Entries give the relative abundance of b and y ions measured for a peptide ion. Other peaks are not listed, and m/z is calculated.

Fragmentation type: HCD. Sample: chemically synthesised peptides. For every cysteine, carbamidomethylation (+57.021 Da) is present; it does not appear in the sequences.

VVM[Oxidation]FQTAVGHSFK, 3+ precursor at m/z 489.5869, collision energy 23
147.113 38 y1
199.144 322 b2
259.640 9 y4²⁺
288.150 19 y5²⁺
294.181 17 y2
337.685 45 y6²⁺
346.180 131 b3
373.203 23 y7²⁺
381.213 35 y3
423.727 34 y8²⁺
487.756 44 y9²⁺
493.248 11 b4
518.272 25 y4
543.774 17 b10²⁺
561.291 273 y10²⁺
575.294 149 y5
621.307 19 b5
634.808 999 y11²⁺
674.362 105 y6
684.342 222 y12²⁺
722.354 20 b6
745.399 45 y7
793.391 18 b7
846.447 65 y8
974.505 21 y9
1121.574 14 y10

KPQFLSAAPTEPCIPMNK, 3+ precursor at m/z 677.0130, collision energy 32
147.113 74 y1
226.155 41 b2
261.156 181 y2
351.203 11 b6²⁺
354.214 21 b3
386.721 8 b7²⁺
392.196 49 y3
422.240 19 b8²⁺
430.212 367 y7²⁺
470.766 8 b9²⁺
489.249 999 y4
501.282 40 b4
521.290 13 b10²⁺
593.783 99 y10²⁺
602.333 110 y5
614.366 53 b5
629.302 10 y11²⁺
701.398 63 b6
762.364 65 y6
772.435 309 b7
843.472 761 b8
859.416 619 y7
988.459 56 y8
1041.573 28 b10
1089.507 62 y9
1170.615 111 b11
1186.559 69 y10

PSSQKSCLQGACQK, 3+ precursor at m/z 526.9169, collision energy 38
147.113 258 y1
185.092 338 b2
253.623 14 y4²⁺
272.124 41 b3
275.171 193 y2
308.158 15 b6²⁺
388.174 59 b7²⁺
400.183 170 b4
435.202 449 y3
444.716 21 b8²⁺
506.239 184 y4
508.745 69 b9²⁺
528.278 65 b5
537.256 30 b10²⁺
563.261 999 y5
572.774 20 b11²⁺
590.284 184 y10²⁺
615.310 24 b6
654.313 35 y11²⁺
691.319 277 y6
697.829 101 y12²⁺
741.345 240 y13²⁺
775.340 60 b7
804.403 220 y7
888.424 51 b8
964.434 185 y8
1016.483 21 b9
1051.466 420 y9
1144.542 30 b11
1179.561 157 y10

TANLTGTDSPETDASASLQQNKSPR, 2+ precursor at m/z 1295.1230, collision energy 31
173.092 129 b2
175.119 143 y1
272.172 853 y2
287.135 957 b3
359.204 999 y3
400.219 474 b4
487.299 284 y4
501.267 369 b5
558.288 138 b6
601.342 403 y5
659.336 130 b7
729.400 443 y6
751.882 42 y14²⁺
774.363 297 b8
857.459 529 y7
861.395 315 b9
864.929 412 y16²⁺
908.445 622 y17²⁺
965.959 117 y18²⁺
970.543 280 y8
1016.483 160 y19²⁺
1044.993 478 y20²⁺
1057.575 559 y9
1087.490 148 b11
1095.517 421 y21²⁺
1128.612 385 y10
1152.059 217 y22²⁺
1188.538 70 b12
1209.081 227 y23²⁺
1215.644 552 y11
1244.599 40 y24²⁺
1303.565 122 b13
1374.602 49 b14
1401.708 332 y13
1502.756 414 y14
1631.798 64 y15
1728.851 781 y16
1815.883 341 y17
1930.910 115 y18

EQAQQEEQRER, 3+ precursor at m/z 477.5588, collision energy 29
175.119 57 y1
258.108 46 b2
294.664 51 y4²⁺
304.162 9 y2
359.186 66 y5²⁺
423.707 208 y6²⁺
487.736 461 y7²⁺
551.765 304 y8²⁺
587.284 999 y9²⁺
651.313 50 y10²⁺

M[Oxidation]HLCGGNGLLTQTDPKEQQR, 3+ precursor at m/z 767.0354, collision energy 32
285.102 388 b2
393.217 721 y6²⁺
398.186 232 b3
560.279 200 y4
615.807 240 y10²⁺
785.426 999 y6
843.324 217 b8
900.453 243 y7
951.460 254 y17²⁺
956.408 276 b9
1001.501 204 y8
1008.002 260 y18²⁺
1069.492 139 b10
1129.560 170 y9
1230.607 320 y10

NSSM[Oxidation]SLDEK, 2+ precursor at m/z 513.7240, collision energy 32
147.113 999 y1
202.082 430 b2
276.155 559 y2
391.182 333 y3
413.187 116 y7²⁺
591.298 504 y5
738.334 262 y6
825.366 591 y7
912.398 147 y8

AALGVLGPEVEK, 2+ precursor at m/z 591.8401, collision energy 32
143.081 108 b2
147.113 111 y1
256.166 107 b3
276.155 70 y2
313.187 321 b4
375.224 72 y3
386.216 33 y7²⁺
412.255 210 b5
435.750 16 y8²⁺
525.340 28 b6
601.319 265 y5
658.341 999 y6
771.425 966 y7
870.493 178 y8
927.515 740 y9
1040.599 95 y10